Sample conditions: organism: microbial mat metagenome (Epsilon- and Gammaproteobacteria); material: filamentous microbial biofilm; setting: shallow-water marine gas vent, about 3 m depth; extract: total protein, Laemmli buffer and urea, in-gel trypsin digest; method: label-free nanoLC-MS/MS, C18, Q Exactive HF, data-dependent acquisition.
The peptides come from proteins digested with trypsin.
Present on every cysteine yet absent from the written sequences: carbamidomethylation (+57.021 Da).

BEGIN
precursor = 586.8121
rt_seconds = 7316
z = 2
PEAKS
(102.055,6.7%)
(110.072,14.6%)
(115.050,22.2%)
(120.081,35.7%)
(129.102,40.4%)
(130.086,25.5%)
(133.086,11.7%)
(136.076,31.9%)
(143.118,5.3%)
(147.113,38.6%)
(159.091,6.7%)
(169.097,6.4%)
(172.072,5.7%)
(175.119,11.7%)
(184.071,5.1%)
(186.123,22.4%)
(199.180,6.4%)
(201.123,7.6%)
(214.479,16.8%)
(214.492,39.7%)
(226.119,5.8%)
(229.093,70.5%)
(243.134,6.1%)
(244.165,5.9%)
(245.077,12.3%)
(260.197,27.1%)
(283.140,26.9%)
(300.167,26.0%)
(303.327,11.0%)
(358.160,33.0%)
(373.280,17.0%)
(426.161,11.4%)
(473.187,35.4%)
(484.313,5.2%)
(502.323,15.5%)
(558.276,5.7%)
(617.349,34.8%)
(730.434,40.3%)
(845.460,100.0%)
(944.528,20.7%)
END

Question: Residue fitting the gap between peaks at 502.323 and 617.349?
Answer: The spacing comes out at 115.026. That corresponds to aspartate (D), residue mass 115.027.

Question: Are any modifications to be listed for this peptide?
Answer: Nope.

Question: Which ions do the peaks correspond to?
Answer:
y1 +K 147.113
y2 +L 260.197
y3 +L 373.280
y4 +E 502.323
y5 +D 617.349
y6 +L 730.434
y7 +D 845.460
y8 +V 944.528
b2 +GG 115.050
b3 +N 229.093
y1-H2O 129.102
y1-NH3 130.086
y4-H2O 484.313
b5-NH3 426.161
int(GN) 172.072
int(EL) 243.134
int(DE) 245.077
int(LDE) 358.160
int(DLDE) 473.187
Imm-E 102.055

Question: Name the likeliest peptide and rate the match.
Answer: GGNVDLDELLK
P(correct): 0.99